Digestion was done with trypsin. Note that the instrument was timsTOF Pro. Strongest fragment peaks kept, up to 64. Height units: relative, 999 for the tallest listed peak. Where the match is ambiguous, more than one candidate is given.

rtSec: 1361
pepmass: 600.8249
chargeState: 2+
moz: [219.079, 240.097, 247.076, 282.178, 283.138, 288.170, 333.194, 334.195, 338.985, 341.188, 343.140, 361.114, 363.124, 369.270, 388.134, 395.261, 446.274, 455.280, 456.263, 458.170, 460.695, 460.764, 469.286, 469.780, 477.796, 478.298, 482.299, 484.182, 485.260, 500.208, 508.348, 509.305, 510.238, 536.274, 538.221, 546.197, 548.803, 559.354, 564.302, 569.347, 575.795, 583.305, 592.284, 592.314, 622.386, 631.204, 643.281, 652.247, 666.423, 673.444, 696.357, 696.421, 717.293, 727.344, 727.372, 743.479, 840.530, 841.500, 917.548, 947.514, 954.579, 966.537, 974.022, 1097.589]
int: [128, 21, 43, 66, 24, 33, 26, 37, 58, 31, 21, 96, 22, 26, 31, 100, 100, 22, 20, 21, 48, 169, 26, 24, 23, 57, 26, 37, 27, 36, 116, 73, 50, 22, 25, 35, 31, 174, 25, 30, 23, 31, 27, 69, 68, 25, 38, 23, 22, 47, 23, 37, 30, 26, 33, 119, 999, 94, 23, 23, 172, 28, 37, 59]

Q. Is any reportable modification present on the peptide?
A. None to report.

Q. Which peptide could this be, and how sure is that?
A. {"DMNPALIIWK": "firm"}

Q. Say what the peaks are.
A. 219.079 -> a2, 247.076 -> b2, 282.178 -> int PAL, 283.138 -> int NPA, 333.194 -> y2, 361.114 -> b3, 446.274 -> y3, 458.170 -> b4, 469.286 -> y8-NH3++, 477.796 -> y8++, 508.348 -> int PALII, 559.354 -> y4, 592.314 -> parent-NH3++, 743.479 -> y6, 840.530 -> y7, 954.579 -> y8

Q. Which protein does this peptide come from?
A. Actin-like protein ARP8 (ARP8, Q12386), residues 835 to 844.

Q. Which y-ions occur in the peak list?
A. y2, y3, y4, y6, y7 and y8.

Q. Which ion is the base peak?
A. m/z 840.530 corresponds to y7, i.e. the last 7 residues (PALIIWK), charge 1+.

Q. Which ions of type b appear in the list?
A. b2, b3 and b4.